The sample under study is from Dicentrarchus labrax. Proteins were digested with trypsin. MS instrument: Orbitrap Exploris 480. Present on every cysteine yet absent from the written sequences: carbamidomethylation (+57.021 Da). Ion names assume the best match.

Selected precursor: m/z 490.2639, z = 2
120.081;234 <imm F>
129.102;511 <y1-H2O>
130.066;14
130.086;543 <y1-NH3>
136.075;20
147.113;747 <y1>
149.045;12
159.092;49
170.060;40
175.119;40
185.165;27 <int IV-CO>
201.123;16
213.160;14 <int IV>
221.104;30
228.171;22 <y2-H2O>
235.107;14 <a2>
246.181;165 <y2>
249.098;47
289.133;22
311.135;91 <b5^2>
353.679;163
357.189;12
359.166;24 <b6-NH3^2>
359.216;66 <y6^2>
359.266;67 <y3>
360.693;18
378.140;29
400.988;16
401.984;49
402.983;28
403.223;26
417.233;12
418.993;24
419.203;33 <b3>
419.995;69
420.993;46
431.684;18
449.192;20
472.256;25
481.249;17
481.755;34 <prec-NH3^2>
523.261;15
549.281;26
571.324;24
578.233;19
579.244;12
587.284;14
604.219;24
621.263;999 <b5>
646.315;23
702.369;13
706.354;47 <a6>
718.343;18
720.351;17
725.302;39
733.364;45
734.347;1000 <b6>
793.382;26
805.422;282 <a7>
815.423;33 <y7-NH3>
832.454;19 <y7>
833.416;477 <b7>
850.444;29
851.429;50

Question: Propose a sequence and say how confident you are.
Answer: FDRSDIVK, 0.99

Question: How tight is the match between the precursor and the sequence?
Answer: That is an error of -0.2 ppm, since the calculated m/z is 490.2640.